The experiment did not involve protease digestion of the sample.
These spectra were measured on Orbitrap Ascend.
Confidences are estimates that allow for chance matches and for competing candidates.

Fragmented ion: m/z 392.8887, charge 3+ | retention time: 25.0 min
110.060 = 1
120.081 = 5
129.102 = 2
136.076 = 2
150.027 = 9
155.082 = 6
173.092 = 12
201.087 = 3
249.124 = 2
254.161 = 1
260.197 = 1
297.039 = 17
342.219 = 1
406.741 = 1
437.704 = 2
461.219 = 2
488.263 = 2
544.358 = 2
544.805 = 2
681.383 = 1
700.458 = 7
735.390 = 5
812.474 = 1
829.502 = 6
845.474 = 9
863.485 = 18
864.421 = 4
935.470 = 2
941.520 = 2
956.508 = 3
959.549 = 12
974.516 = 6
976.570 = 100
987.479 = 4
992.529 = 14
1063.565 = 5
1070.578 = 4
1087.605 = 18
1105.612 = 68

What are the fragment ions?
y2 +KI 260.20
y4 +QR 544.36
y5 +R 700.46
y6 +E 829.50
y7 +F 976.57
y8 +E 1105.61
b2 +AE 201.09
y5-NH3++ 342.22
y6-NH3 812.47
y6-NH3++ 406.74
y7-NH3 959.55
y8-H2O 1087.61
a2 173.09
Imm-F 120.08

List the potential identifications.
AEFERQRKI
Probability correct: 0.99

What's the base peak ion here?
The peak at m/z 976.570 is the ion y7, which here means the last 7 residues (FERQRKI), charge 1+.

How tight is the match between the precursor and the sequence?
We calculate m/z 392.8876, so the error is +2.7 ppm.

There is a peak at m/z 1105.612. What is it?
m/z 1105.612 corresponds to y8, i.e. the last 8 residues (EFERQRKI), charge 1+.

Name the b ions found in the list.
b2.